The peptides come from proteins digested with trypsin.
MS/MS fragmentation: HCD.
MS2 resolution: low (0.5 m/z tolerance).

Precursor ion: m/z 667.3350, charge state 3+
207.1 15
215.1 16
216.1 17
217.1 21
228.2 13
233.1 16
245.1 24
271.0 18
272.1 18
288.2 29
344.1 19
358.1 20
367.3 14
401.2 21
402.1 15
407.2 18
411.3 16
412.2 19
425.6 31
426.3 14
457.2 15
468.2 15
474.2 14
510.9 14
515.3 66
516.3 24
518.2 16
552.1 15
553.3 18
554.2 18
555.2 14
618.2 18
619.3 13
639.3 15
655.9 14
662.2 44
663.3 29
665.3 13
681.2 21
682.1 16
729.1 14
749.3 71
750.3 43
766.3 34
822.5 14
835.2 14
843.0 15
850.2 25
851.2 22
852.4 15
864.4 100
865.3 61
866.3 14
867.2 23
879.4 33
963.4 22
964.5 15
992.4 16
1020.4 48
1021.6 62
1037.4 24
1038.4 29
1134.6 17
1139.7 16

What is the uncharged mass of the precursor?
It is 1998.983 Da, since (m/z − 1.00728) × 3 gives that value.

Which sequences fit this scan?
WEDLHGEIGVDSFNLLR
Confidence: confident
Also possible: none

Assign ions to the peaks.
y2 288.2
y3 401.2
y9++ 510.9
y4 515.3
y4 13C 516.3
y5 662.2
b5 681.2
y13++ 729.1
y6 749.3
y6 13C 750.3
y15++ 843.0
y7 864.4
y7 13C 865.3
b7 867.2
y8 963.4
y8 13C 964.5
y9 1020.4
b9 1037.4

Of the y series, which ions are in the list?
y2, y3, y4, y5, y6, y7, y8, y9, y13 and y15.

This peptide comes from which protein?
SPbeta prophage-derived uncharacterized protein YopJ (yopJ, O31928), residues 10 to 26.

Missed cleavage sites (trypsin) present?
Missed cleavages: none.